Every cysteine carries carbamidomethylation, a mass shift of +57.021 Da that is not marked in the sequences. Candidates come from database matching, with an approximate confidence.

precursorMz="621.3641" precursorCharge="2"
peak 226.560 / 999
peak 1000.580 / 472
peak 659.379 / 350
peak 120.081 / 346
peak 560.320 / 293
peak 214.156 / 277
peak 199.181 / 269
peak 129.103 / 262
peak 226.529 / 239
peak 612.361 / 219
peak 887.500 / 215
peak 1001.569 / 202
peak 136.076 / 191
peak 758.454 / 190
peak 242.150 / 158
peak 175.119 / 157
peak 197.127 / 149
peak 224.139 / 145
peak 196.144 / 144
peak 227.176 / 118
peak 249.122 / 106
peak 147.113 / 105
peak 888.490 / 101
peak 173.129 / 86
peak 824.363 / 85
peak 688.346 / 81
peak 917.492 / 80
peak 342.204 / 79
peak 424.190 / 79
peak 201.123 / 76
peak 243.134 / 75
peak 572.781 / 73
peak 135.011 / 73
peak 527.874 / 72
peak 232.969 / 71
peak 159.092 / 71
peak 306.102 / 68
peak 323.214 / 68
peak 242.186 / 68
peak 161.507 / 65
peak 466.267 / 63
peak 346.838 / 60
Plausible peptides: {"QILEVVGTGLGR": "99%"}
Elemental formula: C54H96N16O17; Monoisotopic mass: 1240.7139 Da; Bonds covered: 6 of 11; Measured neutral mass: 1240.714 Da
Fragment assignments:
peak 226.560 / 999 = n/a
peak 1000.580 / 472 = y10
peak 659.379 / 350 = y7
peak 120.081 / 346 = n/a
peak 560.320 / 293 = y6
peak 214.156 / 277 = a2
peak 199.181 / 269 = n/a
peak 129.103 / 262 = n/a
peak 226.529 / 239 = n/a
peak 612.361 / 219 = prec-H2O^2
peak 887.500 / 215 = y9
peak 1001.569 / 202 = n/a
peak 136.076 / 191 = n/a
peak 758.454 / 190 = y8
peak 242.150 / 158 = b2
peak 175.119 / 157 = y1
peak 197.127 / 149 = n/a
peak 224.139 / 145 = b2-H2O
peak 196.144 / 144 = n/a
peak 227.176 / 118 = n/a
peak 249.122 / 106 = n/a
peak 147.113 / 105 = n/a
peak 888.490 / 101 = n/a
peak 173.129 / 86 = n/a
peak 824.363 / 85 = n/a
peak 688.346 / 81 = n/a
peak 917.492 / 80 = n/a
peak 342.204 / 79 = internal-LEV
peak 424.190 / 79 = n/a
peak 201.123 / 76 = n/a
peak 243.134 / 75 = n/a
peak 572.781 / 73 = n/a
peak 135.011 / 73 = n/a
peak 527.874 / 72 = n/a
peak 232.969 / 71 = n/a
peak 159.092 / 71 = n/a
peak 306.102 / 68 = n/a
peak 323.214 / 68 = n/a
peak 242.186 / 68 = n/a
peak 161.507 / 65 = n/a
peak 466.267 / 63 = b4-H2O
peak 346.838 / 60 = n/a

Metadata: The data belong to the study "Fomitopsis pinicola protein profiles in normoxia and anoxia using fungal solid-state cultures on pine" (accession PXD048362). The biological material was derived from Fomitopsis pinicola. The proteins underwent trypsin digestion. Recorded on Orbitrap Exploris 480.